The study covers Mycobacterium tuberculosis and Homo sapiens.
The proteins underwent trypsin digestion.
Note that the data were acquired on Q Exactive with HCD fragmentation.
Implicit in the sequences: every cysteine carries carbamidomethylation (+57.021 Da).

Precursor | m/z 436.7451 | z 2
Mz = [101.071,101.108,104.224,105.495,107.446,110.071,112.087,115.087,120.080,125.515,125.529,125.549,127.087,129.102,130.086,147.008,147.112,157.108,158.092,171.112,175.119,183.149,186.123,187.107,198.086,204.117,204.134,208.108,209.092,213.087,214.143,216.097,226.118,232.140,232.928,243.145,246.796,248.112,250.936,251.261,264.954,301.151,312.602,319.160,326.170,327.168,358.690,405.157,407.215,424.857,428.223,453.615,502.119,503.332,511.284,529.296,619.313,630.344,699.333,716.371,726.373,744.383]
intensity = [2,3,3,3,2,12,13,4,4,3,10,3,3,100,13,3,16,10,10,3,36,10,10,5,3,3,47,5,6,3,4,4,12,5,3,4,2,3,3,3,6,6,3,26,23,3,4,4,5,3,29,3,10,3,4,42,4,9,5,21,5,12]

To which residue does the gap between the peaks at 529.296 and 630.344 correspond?
Subtraction gives 101.048, which matches the residue mass of threonine (T) (101.048).

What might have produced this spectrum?
KNTPIDGK
Probability: 99%

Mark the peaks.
{"y1": 147.11, "y2": 204.13, "y3": 319.16, "y5": 529.30, "y6": 630.34, "y7": 744.38, "b2": 243.15, "b7": 726.37, "y1-H2O": 129.10, "y1-NH3": 130.09, "y2-H2O": 186.12, "y2-NH3": 187.11, "y3-H2O": 301.15, "y5-H2O": 511.28, "b2-NH3": 226.12, "b3-NH3": 327.17, "a1": 101.11, "internal PID": 326.17}

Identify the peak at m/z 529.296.
The ion observed at m/z 529.296 is y5. It represents the last 5 residues (PIDGK), charge 1+.

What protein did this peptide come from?
Complement component C8 beta chain (C8B, P07358, Homo sapiens), residues 540 to 547.